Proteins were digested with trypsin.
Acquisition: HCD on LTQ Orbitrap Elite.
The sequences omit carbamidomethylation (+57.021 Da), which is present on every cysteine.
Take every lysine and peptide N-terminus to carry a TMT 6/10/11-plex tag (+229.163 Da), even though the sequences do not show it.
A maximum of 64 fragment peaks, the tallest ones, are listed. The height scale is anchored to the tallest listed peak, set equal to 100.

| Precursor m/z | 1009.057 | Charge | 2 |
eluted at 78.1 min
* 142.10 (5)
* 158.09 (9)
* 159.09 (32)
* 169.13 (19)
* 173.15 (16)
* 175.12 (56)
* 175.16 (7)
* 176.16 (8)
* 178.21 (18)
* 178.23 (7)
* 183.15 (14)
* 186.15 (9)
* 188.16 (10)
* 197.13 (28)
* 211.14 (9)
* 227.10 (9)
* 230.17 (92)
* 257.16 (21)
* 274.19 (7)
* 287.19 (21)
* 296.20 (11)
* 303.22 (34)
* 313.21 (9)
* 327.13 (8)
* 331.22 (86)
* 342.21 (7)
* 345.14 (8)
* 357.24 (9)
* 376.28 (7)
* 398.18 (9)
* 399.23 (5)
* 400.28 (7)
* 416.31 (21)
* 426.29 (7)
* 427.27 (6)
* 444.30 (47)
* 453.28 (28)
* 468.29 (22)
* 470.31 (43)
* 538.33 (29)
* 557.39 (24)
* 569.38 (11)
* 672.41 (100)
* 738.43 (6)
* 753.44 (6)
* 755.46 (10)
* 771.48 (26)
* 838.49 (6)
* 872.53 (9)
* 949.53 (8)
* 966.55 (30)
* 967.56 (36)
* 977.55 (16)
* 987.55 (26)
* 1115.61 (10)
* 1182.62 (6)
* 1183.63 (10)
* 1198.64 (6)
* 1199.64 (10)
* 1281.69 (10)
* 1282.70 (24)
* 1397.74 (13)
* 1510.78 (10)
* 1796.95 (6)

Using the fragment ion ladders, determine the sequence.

Since the precursor at m/z 1009.057 has charge 2+, its neutral mass is 2016.099 Da.

y-ion series, C-terminus onward, starting at 19.018 (water plus a proton):
y1 175.12: +156.10 = R
y2 274.19: +99.07 = V
y4 470.31: +196.12 = a gap that fits P + V (order open)
y5 569.38: +99.07 = V
y6 755.46: +186.08 = W
Last y ion to whole peptide (MH+): 1261.65 = a gap of unknown composition

The b series is read from the N-terminus and starts from a proton (1.007):
b1 331.22: +330.21 = T with the terminal +229.16
b2 444.30: +113.08 = L/I
b3 557.39: +113.09 = L/I
b4 672.41: +115.02 = D
b5 771.48: +99.07 = V
b6 872.53: +101.05 = T
b7 987.55: +115.02 = D
b8 1115.61: +128.06 = Q

Joining the ladders at b 1115.61 and y 755.46: 147.04 = M(+15.99)

Reading, N- to C-terminus: TLLDVTDQM(ox)WV[196.12]VR (unresolved stretches are given as masses). L stands for leucine or isoleucine, which have the same mass.

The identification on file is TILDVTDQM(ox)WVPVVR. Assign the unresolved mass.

PV weighs 196.121, for the gap of 196.12.
The peptide's calculated mass is 2016.092 Da.

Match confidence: near certain
Peak labels: 158.09: y1-NH3+, 159.09: imm(W), 169.13: internal VP-CO, 175.12: y1+, 197.13: internal VP, 230.17: intact tag, 257.16: y2-NH3+, 274.19: y2+, 296.20: internal VPV, 303.22: a1+, 327.13: internal TDQ-H2O, 331.22: b1+, 345.14: internal TDQ, 416.31: a2+, 426.29: b2-H2O+, 444.30: b2+, 453.28: y4-NH3+, 470.31: y4+, 557.39: b3+, 569.38: y5+, 672.41: b4+, 738.43: y6-NH3+, 755.46: y6+, 771.48: b5+, 838.49: y7-CH4SO+, 872.53: b6+, 966.55: y8-CH4SO+, 967.56: y8-CH4SO+ isotope, 987.55: b7+, 1115.61: b8+, 1182.62: y10-CH4SO+, 1198.64: b9-CH4SO+